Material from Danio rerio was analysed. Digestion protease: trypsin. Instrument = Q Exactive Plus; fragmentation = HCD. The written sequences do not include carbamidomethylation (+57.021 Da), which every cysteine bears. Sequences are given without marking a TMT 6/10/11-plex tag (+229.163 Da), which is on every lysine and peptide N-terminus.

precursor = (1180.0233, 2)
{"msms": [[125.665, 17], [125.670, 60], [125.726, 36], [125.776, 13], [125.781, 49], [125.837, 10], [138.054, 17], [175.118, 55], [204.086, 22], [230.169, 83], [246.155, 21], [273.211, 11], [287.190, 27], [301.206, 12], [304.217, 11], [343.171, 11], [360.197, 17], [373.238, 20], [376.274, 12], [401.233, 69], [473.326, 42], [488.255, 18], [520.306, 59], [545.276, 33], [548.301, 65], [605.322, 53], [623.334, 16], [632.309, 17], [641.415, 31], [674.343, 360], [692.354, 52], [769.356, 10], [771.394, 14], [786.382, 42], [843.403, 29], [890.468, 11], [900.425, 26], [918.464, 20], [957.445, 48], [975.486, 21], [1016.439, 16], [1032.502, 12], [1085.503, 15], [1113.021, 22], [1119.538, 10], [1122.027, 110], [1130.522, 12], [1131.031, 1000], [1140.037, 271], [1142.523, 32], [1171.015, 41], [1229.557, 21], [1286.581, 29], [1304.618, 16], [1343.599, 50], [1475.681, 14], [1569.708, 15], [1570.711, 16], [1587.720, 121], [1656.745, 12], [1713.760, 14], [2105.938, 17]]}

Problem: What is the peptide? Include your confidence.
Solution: GNFGS(+79.97)PFGGSGQGGGPGSGGANAR
Confidence: firm

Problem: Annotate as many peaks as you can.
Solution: precursor-H3PO4++ 1131.031, b5-H3PO4 674.343, y19 1587.720, cleaved tag 230.169, b2 401.233, b3 548.301, a3 520.306, y1 175.118, b4 605.322, y17 1343.599, y12 957.445, y9 786.382, precursor-H2O++ 1171.015, y6 545.276, y14 1142.523, y16 1286.581, y10 843.403, b1 287.190, y11 900.425, y2 246.155, b8-H3PO4 975.486, y15 1229.557, b7-H3PO4 918.464, a2 373.238, y5 488.255, y3 360.197, y7 632.309, b12-H3PO4 1304.618, y19-H2O isotope 1570.711, b7 1016.439, y19-H2O 1569.708, y13 1085.503, y21-H3PO4 1713.760, b6-H3PO4 771.394, b15-H3PO4 1475.681, b9-H3PO4 1032.502, y20-H3PO4 1656.745, y3-NH3 343.171, b10-H3PO4 1119.538, y9-NH3 769.356

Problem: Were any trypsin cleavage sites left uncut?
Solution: No, none.